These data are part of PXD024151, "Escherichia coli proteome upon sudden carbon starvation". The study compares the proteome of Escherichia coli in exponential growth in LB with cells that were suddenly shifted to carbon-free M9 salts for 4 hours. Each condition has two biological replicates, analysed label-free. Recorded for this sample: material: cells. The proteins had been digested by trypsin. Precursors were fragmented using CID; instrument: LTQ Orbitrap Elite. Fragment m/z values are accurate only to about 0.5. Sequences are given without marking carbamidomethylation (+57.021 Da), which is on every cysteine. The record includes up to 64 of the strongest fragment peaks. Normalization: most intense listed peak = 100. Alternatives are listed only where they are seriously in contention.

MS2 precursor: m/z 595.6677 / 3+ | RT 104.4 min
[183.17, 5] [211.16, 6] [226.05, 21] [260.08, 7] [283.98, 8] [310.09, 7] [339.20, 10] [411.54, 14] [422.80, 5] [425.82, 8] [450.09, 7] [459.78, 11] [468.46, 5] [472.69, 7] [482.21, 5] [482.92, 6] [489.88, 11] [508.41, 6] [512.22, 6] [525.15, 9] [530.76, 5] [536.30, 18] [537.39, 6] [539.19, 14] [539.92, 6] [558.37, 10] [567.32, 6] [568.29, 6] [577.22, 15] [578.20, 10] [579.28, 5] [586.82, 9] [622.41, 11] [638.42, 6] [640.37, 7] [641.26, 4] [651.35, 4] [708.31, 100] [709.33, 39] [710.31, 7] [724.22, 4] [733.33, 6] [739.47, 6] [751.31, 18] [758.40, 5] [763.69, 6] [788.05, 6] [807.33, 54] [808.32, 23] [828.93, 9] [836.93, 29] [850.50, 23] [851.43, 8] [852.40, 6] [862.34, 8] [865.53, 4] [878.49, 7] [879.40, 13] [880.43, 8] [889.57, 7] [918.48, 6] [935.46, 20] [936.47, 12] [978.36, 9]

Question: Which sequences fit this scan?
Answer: IPKPGEEVQVGDYLLK (99%)

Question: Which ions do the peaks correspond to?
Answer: 183.17 a_2, 211.16 b_2, 260.08 y_2, 339.20 b_3, 425.82 b_8(2+), 468.46 y_8(2+), 489.88 b_9(2+), 536.30 y_4, 537.39 y_4+i, 539.19 b_10(2+), 622.41 b_6, 651.35 y_5, 708.31 y_6, 709.33 y_6+i, 733.33 b_7-H2O, 751.31 b_7, 788.05 y_14(2+), 807.33 y_7, 808.32 y_7+i, 836.93 y_15(2+), 850.50 b_8, 851.43 b_8+i, 918.48 y_8-NH3, 935.46 y_8, 936.47 y_8+i, 978.36 b_9